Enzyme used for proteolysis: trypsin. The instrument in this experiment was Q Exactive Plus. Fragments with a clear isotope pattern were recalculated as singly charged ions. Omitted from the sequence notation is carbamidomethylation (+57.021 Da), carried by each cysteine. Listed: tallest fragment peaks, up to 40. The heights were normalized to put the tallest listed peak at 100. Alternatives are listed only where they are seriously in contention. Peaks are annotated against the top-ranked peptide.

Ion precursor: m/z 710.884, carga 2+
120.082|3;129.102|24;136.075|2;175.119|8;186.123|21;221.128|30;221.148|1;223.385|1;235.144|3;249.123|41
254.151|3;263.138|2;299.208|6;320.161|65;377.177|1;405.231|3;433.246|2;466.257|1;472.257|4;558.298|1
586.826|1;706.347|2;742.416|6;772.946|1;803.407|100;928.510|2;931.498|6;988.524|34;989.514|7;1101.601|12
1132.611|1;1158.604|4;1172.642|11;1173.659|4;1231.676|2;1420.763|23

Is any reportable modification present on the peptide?
No, none to report.

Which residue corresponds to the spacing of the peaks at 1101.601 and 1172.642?
Gap of 71.041 observed, consistent with residue mass 71.037 for alanine (A).

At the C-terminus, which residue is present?
Arginine (R)

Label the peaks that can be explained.
* 175.119 = y(1) +R
* 405.231 = y(3) +MV
* 706.347 = y(6) +TAE
* 803.407 = y(7) +P
* 931.498 = y(8) +K
* 466.257 = y(8)^2+
* 988.524 = y(9) +G
* 1101.601 = y(10) +L
* 1172.642 = y(11) +A
* 586.826 = y(11)^2+
* 249.123 = b(2) +TF
* 320.161 = b(3) +A
* 433.246 = b(4) +L
* 472.257 = b(5)-18
* 221.128 = a(2)
* 1420.763 = parent
* 186.123 = int. GK
* 299.208 = int. LGK
* 120.082 = imm F

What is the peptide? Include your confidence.
1) TFALGKPTAEMVR (confident, 99%)